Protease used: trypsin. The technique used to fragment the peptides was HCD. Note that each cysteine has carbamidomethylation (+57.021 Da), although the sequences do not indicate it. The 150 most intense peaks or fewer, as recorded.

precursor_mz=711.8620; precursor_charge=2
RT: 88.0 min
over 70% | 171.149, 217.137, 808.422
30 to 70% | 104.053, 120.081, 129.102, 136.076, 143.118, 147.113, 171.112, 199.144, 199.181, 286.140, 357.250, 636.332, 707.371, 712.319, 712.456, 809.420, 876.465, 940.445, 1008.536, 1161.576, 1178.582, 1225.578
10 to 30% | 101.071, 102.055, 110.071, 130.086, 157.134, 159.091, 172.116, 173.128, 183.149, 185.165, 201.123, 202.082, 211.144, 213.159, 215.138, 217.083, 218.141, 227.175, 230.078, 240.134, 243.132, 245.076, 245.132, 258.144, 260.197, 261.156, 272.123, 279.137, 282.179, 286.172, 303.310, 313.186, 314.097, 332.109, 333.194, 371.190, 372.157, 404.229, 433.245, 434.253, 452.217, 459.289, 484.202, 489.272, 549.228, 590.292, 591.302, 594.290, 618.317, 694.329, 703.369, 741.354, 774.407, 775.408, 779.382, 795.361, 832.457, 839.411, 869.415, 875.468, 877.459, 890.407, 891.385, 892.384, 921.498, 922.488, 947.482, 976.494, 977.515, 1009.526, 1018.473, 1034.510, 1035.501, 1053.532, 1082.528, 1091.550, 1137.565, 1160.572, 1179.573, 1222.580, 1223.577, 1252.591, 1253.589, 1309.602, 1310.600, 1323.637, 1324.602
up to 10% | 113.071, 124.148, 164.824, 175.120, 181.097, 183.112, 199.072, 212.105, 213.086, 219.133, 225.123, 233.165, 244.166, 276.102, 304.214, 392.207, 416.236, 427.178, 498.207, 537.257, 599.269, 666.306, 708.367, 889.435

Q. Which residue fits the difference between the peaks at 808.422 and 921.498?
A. They sit 113.076 apart, and that matches leucine or isoleucine (L/I) (residue mass 113.084).

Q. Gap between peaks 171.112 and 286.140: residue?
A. With a residue mass of 115.027, aspartate (D) matches the gap of 115.028.

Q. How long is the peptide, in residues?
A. A total of 13 residues.

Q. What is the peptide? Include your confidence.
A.
* VADESLTAFNDLK (0.99)

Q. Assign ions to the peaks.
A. 102.055 = Imm-E | 120.081 = Imm-F | 129.102 = y(1)-H2O | 130.086 = y(1)-NH3 | 143.118 = a(2) | 147.113 = y(1) | 171.112 = b(2) | 258.144 = a(3) | 260.197 = y(2) | 286.140 = b(3) | 314.097 = internal DES-H2O | 332.109 = internal DES | 433.245 = internal LTAF | 484.202 = b(5)-H2O | 489.272 = y(4) | 618.317 = y(5)-H2O | 636.332 = y(5) | 707.371 = y(6) | 808.422 = y(7) | 809.420 = y(7) isotope | 921.498 = y(8) | 1008.536 = y(9) | 1137.565 = y(10) | 1252.591 = y(11) | 1253.589 = y(11) isotope | 1323.637 = y(12)